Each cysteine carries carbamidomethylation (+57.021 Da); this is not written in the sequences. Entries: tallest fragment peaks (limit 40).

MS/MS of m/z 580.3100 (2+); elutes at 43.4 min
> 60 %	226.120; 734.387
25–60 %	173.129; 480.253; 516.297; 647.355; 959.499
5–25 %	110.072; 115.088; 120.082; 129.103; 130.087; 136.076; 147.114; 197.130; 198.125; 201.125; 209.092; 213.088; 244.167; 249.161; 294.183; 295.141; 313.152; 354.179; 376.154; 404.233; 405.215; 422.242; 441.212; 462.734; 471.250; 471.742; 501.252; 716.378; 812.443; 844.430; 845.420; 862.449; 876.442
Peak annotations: 147.11 = y1 +K; 294.18 = y2 +F; 422.24 = y3 +Q; 647.36 = y5 +PQ; 734.39 = y6 +S; 862.45 = y7 +Q; 959.50 = y8 +P; 480.25 = y8²⁺; 201.13 = b2 +SL; 129.10 = y1-H2O; 130.09 = y1-NH3; 404.23 = y3-H2O; 405.22 = y3-NH3; 716.38 = y6-H2O; 844.43 = y7-H2O; 845.42 = y7-NH3; 471.25 = y8-H2O²⁺; 471.74 = y8-NH3²⁺; 173.13 = a2; 198.13 = int(PQ-CO); 226.12 = int(PQ); 295.14 = int(PQS-H2O); 313.15 = int(PQS); 354.18 = int(PQQ); 441.21 = int(QSPQ); 501.25 = int(PQQF); 120.08 = immonium F
Putative peptide: SLPQSPQQFK 99%
Calculated monoisotopic mass: 1158.6033 Da; Bonds covered: 7 of 9; Organism: Homo sapiens; Precursor neutral mass: 1158.605 Da

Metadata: Sample origin: Homo sapiens. How were the ions fragmented? By HCD.